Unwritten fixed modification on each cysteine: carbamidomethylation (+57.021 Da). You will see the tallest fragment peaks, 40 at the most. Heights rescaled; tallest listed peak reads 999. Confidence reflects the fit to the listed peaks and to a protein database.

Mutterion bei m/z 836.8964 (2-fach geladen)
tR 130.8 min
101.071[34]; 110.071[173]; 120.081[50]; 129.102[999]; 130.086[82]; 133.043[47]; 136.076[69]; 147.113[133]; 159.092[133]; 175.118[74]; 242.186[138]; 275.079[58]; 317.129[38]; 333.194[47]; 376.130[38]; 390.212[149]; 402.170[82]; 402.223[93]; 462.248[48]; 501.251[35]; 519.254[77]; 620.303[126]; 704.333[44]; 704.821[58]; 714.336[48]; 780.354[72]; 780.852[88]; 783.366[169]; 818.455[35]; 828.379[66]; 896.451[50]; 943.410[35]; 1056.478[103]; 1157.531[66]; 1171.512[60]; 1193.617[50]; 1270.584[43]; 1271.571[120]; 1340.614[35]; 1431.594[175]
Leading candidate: LKCNTCIYTEGWK
Match probability: 0.99
Could also be: n/a
Monoisotopic mass: 1671.7749 Da | Backbone bonds with an ion: 12 of 12 | Residues the ladder does not order: none
Annotated peaks:
101.071[34] n/a; 110.071[173] n/a; 120.081[50] n/a; 129.102[999] y1-H2O; 130.086[82] y1-NH3; 133.043[47] imm. C(cam); 136.076[69] imm. Y; 147.113[133] y1; 159.092[133] imm. W; 175.118[74] n/a; 242.186[138] b2; 275.079[58] int. CN; 317.129[38] n/a; 333.194[47] y2; 376.130[38] int. CNT; 390.212[149] y3; 402.170[82] n/a; 402.223[93] b3; 462.248[48] n/a; 501.251[35] y4-H2O; 519.254[77] y4; 620.303[126] y5; 704.333[44] n/a; 704.821[58] n/a; 714.336[48] n/a; 780.354[72] y12++; 780.852[88] y12++ 13C; 783.366[169] y6; 818.455[35] n/a; 828.379[66] prec-NH3++; 896.451[50] y7; 943.410[35] n/a; 1056.478[103] y8; 1157.531[66] y9; 1171.512[60] n/a; 1193.617[50] n/a; 1270.584[43] n/a; 1271.571[120] y10; 1340.614[35] b11; 1431.594[175] y11
Probably mixed in: TYHVDINDHDWTR, charge 2, m/z 836.38; its peaks: y1 175.12, y3 462.25, y5 714.34, y9 1171.51, y10 1270.58

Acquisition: The material is from Homo sapiens. Sample conditions: material: ejaculated spermatozoa. Fragmentation | HCD.